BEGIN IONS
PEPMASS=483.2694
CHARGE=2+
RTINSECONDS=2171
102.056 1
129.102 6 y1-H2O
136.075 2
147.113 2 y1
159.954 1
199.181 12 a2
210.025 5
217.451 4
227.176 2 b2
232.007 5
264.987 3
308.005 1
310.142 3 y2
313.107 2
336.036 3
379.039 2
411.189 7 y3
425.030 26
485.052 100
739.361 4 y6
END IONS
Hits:
1. LIVTQTM(diox)K, 0.75
2. other, 0.25
Observed mass: 964.524 Da

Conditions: Digestion of the proteins employed trypsin. MS instrument: Q Exactive HF.